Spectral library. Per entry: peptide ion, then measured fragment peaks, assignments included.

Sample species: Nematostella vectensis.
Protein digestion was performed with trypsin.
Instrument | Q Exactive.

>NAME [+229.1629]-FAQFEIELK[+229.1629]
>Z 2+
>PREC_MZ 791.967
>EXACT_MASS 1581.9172
# & M/Z & relative abundance & ion \\
1 & 100.10 & 2 &  \\
2 & 101.07 & 2 & immonium Q \\
3 & 102.05 & 3 & immonium E \\
4 & 110.07 & 8 &  \\
5 & 120.08 & 9 & immonium F \\
6 & 136.08 & 3 &  \\
7 & 140.05 & 2 &  \\
8 & 158.13 & 5 &  \\
9 & 173.15 & 3 &  \\
10 & 175.12 & 2 &  \\
11 & 175.16 & 6 &  \\
12 & 186.15 & 1 &  \\
13 & 188.16 & 8 &  \\
14 & 200.10 & 3 & int. AQ \\
15 & 229.17 & 3 &  \\
16 & 230.17 & 100 & intact tag \\
17 & 243.13 & 2 & int. EI \\
18 & 248.18 & 3 &  \\
19 & 262.15 & 1 &  \\
20 & 277.12 & 3 & int. FE \\
21 & 313.24 & 1 &  \\
22 & 347.17 & 2 & int. AQF \\
23 & 349.24 & 19 & a1 \\
24 & 376.27 & 37 & y1 \\
25 & 377.24 & 37 & b1 \\
26 & 386.26 & 2 &  \\
27 & 405.17 & 1 & int. QFE \\
28 & 420.28 & 8 & a2 \\
29 & 448.27 & 28 & b2 \\
30 & 465.30 & 4 &  \\
31 & 476.21 & 2 & int. AQFE \\
32 & 489.36 & 31 & y2 \\
33 & 519.24 & 2 & int. FEIE \\
34 & 548.34 & 9 & a3 \\
35 & 576.33 & 32 & b3 \\
36 & 600.39 & 3 & y3-H2O \\
37 & 618.40 & 23 & y3 \\
38 & 695.40 & 7 & a4 \\
39 & 713.40 & 1 &  \\
40 & 718.33 & 1 &  \\
41 & 723.40 & 15 & b4 \\
42 & 731.48 & 18 & y4 \\
43 & 824.45 & 8 & a5 \\
44 & 842.51 & 3 & y5-H2O \\
45 & 852.44 & 40 & b5 \\
46 & 860.52 & 12 & y5 \\
47 & 937.53 & 3 & a6 \\
48 & 965.52 & 18 & b6 \\
49 & 1007.59 & 17 & y6 \\
50 & 1049.56 & 1 &  \\
51 & 1066.57 & 3 & a7 \\
52 & 1094.57 & 28 & b7 \\
53 & 1117.64 & 3 & y7-H2O \\
54 & 1135.65 & 8 & y7 \\
55 & 1179.65 & 1 & a8 \\
56 & 1206.69 & 18 & y8 \\
57 & 1207.65 & 11 & b8 \\
58 & 1225.66 & 3 &  \\
59 & 1268.66 & 1 &  \\
60 & 1353.76 & 9 &  \\
61 & 1407.78 & 4 &  \\
62 & 1424.80 & 5 &  \\
63 & 1425.79 & 46 &  \\
64 & 1564.91 & 6 &  \\
Reliability: 0.99

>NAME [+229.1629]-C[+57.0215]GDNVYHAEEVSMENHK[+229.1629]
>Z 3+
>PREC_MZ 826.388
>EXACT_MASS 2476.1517
# & M/Z & relative abundance & ion \\
1 & 110.07 & 100 & immonium H \\
2 & 136.07 & 33 & immonium Y \\
3 & 140.05 & 4 &  \\
4 & 158.14 & 3 &  \\
5 & 166.06 & 2 &  \\
6 & 175.12 & 2 &  \\
7 & 176.16 & 4 &  \\
8 & 181.11 & 3 & int. HA-CO \\
9 & 188.16 & 2 &  \\
10 & 201.09 & 3 & int. AE \\
11 & 209.10 & 10 & int. HA \\
12 & 230.17 & 29 & intact tag \\
13 & 273.13 & 4 & int. YH-CO \\
14 & 301.13 & 4 & int. YH \\
15 & 313.24 & 2 &  \\
16 & 320.13 & 4 &  \\
17 & 330.13 & 2 & int. AEE \\
18 & 362.20 & 2 & a1 \\
19 & 372.16 & 2 & int. YHA \\
20 & 376.27 & 28 & y1 \\
21 & 390.20 & 4 & b1 \\
22 & 467.19 & 4 & int. HAEE \\
23 & 513.33 & 23 & y2 \\
24 & 562.25 & 15 & b3 \\
25 & 566.25 & 2 &  \\
26 & 593.32 & 3 &  \\
27 & 610.35 & 3 & y3-NH3 \\
28 & 627.37 & 19 & y3 \\
29 & 675.28 & 4 &  \\
30 & 676.29 & 24 & b4 \\
31 & 738.41 & 3 & y4-H2O \\
32 & 747.36 & 13 & a5 \\
33 & 756.42 & 11 & y4 \\
34 & 775.36 & 43 & b5 \\
35 & 794.83 & 6 &  \\
36 & 820.38 & 2 & parent-H2O+++ \\
37 & 887.45 & 10 & y5 \\
38 & 910.42 & 7 & a6 \\
39 & 938.42 & 51 & b6 \\
40 & 956.48 & 3 & y6-H2O \\
41 & 974.49 & 27 & y6 \\
42 & 1047.48 & 10 & a7 \\
43 & 1073.56 & 12 & y7 \\
44 & 1075.48 & 41 & b7 \\
45 & 1118.52 & 2 & a8 \\
46 & 1146.51 & 21 & b8 \\
47 & 1202.60 & 6 & y8 \\
48 & 1247.56 & 5 & a9 \\
49 & 1275.56 & 28 & b9 \\
50 & 1313.63 & 2 & y9-H2O \\
51 & 1331.64 & 8 & y9 \\
52 & 1376.60 & 6 & a10 \\
53 & 1386.58 & 2 & b10-H2O \\
54 & 1402.67 & 8 & y10 \\
55 & 1404.60 & 31 & b10 \\
56 & 1475.67 & 3 & a11 \\
57 & 1503.67 & 6 & b11 \\
58 & 1539.74 & 5 & y11 \\
59 & 1572.69 & 9 & b12-H2O \\
60 & 1850.78 & 2 & b14 \\
61 & 1965.82 & 2 &  \\
62 & 2303.00 & 3 &  \\
63 & 2320.02 & 4 &  \\
64 & 2460.13 & 4 &  \\
Reliability: 0.99